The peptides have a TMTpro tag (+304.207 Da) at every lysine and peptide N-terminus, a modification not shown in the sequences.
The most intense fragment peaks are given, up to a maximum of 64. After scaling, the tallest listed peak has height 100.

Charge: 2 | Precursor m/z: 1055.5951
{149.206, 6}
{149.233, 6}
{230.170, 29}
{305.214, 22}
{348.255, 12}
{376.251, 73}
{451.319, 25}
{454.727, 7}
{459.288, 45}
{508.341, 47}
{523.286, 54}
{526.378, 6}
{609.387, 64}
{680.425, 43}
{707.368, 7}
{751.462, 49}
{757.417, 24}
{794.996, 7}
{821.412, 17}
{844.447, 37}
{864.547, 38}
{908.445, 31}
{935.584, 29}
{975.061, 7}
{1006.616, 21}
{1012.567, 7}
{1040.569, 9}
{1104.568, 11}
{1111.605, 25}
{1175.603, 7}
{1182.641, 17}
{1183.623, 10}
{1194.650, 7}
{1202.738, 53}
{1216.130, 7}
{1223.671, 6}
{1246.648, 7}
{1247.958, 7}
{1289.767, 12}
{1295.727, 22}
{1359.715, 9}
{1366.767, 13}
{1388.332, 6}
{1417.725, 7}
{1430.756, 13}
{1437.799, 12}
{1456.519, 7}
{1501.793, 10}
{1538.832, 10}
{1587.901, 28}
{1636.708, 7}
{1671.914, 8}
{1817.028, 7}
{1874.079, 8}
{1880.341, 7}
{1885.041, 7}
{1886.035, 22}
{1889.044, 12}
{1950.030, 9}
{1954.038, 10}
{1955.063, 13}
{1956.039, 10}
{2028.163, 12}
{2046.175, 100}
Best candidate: AM[Oxidation]PSNSPVAALAATGK
Probability correct: 99%
Calculated monoisotopic mass: 2109.1749 Da; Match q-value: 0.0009; Protein's organism: Mus musculus
Labelled peaks: 451.319 y1 | 508.341 y2 | 609.387 y3 | 680.425 y4 | 751.462 y5 | 864.547 y6 | 935.584 y7 | 1006.616 y8 | 1202.738 y10 | 1289.767 y11 | 1587.901 y14 | 376.251 b1 | 523.286 b2 | 707.368 b4 | 821.412 b5 | 908.445 b6 | 1104.568 b8 | 1175.603 b9 | 1246.648 b10 | 1359.715 b11 | 1430.756 b12 | 1501.793 b13 | 459.288 b2-CH4SO | 757.417 b5-CH4SO | 844.447 b6-CH4SO | 1040.569 b8-CH4SO | 1111.605 b9-CH4SO | 1182.641 b10-CH4SO | 1295.727 b11-CH4SO | 1366.767 b12-CH4SO | 1437.799 b13-CH4SO | 348.255 a1 | 305.214 intact tag

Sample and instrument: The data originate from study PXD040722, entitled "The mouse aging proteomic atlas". The origin of the sample is Mus musculus. Sample conditions: strain: C57BL/6J; genotype: wild type; mixed in run: ages 6, 15, 24 and 30 months. Digestion enzyme: trypsin. For these measurements the instrument was Orbitrap Fusion Lumos.